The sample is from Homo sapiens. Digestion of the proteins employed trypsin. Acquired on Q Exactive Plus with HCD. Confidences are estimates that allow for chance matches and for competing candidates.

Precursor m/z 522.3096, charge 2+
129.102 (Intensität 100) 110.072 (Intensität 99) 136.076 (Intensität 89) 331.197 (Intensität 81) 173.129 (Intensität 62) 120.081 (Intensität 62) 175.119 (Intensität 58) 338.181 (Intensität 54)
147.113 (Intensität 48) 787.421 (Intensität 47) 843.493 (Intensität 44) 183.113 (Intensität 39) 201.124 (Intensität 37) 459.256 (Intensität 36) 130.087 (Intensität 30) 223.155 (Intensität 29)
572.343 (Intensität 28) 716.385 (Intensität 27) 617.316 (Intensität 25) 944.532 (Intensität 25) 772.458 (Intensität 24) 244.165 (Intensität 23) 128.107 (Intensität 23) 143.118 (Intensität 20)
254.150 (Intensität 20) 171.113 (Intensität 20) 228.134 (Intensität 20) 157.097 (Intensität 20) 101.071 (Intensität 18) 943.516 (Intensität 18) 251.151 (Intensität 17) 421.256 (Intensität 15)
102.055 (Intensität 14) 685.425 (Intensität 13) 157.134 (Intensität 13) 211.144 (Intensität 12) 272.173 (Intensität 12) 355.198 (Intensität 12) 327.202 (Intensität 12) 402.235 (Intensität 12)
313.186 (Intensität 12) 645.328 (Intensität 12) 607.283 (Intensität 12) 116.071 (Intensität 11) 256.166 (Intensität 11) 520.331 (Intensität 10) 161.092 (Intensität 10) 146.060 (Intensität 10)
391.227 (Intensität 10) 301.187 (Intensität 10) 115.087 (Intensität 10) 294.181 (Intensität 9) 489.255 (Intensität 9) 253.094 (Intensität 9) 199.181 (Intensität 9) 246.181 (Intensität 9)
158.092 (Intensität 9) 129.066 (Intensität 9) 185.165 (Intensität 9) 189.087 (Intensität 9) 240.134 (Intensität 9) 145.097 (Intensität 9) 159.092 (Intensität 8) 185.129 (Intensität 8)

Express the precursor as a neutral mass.
Taking the proton mass 1.00728 off the m/z and then multiplying by 2 gives 1042.605 Da.

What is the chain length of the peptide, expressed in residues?
Residue count: 11.

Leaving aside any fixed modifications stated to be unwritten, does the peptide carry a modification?
Modifications to report: none.

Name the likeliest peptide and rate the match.
  VTASLLGAPSK (0.99)

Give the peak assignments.
147.11 (y_1); 331.20 (y_3); 402.24 (y_4); 459.26 (y_5); 572.34 (y_6); 685.43 (y_7); 772.46 (y_8); 843.49 (y_9); 201.12 (b_2); 129.10 (y_1-H2O); 130.09 (y_1-NH3); 313.19 (y_3-H2O); 183.11 (b_2-H2O); 254.15 (b_3-H2O); 173.13 (a_2); 244.17 (a_3)

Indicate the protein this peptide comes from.
Serine/threonine-protein kinase MRCK beta (CDC42BPB, Q9Y5S2), residues 1178 to 1188.

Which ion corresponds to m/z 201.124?
The signal at m/z 201.124 corresponds to b_2, namely the first 2 residues (VT), charge 1+.

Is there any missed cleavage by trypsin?
None present.

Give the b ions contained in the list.
b2.